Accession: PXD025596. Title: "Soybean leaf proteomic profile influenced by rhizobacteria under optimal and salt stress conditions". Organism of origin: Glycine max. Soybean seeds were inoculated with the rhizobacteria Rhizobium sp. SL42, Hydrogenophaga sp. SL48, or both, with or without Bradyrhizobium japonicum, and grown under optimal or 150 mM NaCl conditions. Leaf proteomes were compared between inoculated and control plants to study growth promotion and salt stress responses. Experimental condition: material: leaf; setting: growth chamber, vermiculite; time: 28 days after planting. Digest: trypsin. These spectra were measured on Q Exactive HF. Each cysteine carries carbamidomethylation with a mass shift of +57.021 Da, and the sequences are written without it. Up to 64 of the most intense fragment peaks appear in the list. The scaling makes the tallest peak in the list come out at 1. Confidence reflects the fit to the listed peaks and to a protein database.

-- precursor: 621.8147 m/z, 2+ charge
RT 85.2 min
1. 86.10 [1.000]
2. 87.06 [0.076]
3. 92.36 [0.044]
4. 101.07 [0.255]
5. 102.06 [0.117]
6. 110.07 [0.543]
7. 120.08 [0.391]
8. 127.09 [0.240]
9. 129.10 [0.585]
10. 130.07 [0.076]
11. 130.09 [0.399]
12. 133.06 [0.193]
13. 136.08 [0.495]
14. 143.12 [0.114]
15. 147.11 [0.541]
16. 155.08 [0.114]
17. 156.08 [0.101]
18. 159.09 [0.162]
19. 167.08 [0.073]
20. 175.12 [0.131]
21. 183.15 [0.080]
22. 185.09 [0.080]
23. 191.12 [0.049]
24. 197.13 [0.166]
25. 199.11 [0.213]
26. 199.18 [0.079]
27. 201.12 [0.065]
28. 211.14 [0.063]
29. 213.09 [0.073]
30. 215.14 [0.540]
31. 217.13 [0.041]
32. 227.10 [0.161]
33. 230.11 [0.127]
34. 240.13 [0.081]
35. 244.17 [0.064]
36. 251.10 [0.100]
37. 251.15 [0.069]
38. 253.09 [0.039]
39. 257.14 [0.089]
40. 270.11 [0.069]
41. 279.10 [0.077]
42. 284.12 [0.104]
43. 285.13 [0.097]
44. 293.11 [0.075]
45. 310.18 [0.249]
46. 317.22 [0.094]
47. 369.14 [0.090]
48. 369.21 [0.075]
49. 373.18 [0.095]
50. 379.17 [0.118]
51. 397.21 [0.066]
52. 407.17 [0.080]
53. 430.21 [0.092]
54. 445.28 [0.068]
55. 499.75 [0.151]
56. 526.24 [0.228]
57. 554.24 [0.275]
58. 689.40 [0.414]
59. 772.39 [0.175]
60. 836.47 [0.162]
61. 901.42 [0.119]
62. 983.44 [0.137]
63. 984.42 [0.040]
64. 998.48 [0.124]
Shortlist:
* GPDHFPFQGIK | 65%
* GPDHFPFQGLK | 30%
The sequence fits with Ile and with Leu.
Annotation, assuming the first: Imm-L/I at 86.10 | Imm-Q at 101.07 | Imm-H at 110.07 | Imm-F at 120.08 | a2 at 127.09 | y1-H2O at 129.10 | y1-NH3 at 130.09 | y1 at 147.11 | b2 at 155.08 | int(PD-CO) at 185.09 | int(PD) at 213.09 | int(DH) at 253.09 | int(HF-CO) at 257.14 | b3 at 270.11 | int(HF) at 285.13 | y3 at 317.22 | a4 at 379.17 | b4 at 407.17 | int(PFQG) at 430.21 | y4 at 445.28 | a5 at 526.24 | b5 at 554.24 | y6 at 689.40 | y7 at 836.47 | b9 at 983.44